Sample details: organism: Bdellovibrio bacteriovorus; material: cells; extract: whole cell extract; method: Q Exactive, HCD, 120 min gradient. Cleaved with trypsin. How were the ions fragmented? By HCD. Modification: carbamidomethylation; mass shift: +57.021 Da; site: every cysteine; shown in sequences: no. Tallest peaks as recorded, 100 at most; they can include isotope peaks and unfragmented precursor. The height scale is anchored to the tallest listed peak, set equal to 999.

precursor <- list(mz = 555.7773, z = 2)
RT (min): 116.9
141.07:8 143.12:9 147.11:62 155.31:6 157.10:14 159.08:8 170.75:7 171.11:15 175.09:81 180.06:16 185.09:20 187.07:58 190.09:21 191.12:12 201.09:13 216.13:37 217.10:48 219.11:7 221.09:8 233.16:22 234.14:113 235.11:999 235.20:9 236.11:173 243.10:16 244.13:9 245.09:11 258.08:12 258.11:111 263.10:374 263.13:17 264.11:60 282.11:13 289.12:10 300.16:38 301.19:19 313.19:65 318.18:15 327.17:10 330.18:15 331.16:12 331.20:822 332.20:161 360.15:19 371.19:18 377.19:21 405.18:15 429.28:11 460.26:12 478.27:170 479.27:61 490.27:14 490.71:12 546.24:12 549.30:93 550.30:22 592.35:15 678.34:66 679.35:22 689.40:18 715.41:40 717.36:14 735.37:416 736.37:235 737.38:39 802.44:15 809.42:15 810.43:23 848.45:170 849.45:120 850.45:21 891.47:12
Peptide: DFLGEAFPSK
ID confidence: 99%
Other candidates: n/a
Modifications: none | Monoisotopic mass: 1109.5393 Da | Intensity explained: 89% | Bonds covered: 8 of 9 | Protein match: Energy-dependent translational throttle protein EttA (ettA, A0A1Z3NA05) | Position in protein: 59-68 | Residues the ladder does not order: D1-F2
Fragment annotation: 147.11 y1; 234.14 y2; 331.20 y3; 478.27 y4; 549.30 y5; 678.34 y6; 735.37 y7; 848.45 y8; 263.10 b2; 216.13 y2-H2O; 313.19 y3-H2O; 331.16 y6-NH3(2+); 717.36 y7-H2O; 245.09 b2-H2O; 235.11 a2; 143.12 int. LG-CO; 157.10 int. PS-CO; 159.08 int. GE-CO; 171.11 int. LG; 185.09 int. PS; 187.07 int. GE; 191.12 int. AF-CO; 201.09 int. EA; 219.11 int. AF; 258.11 int. GEA; 300.16 int. LGE; 318.18 int. FLG; 371.19 int. LGEA; 236.11 a2+i; 264.11 b2+i; 332.20 y3+i; 479.27 y4+i; 550.30 y5+i; 679.35 y6+i; 736.37 y7+i; 737.38 y7+2i; 849.45 y8+i; 850.45 y8+2i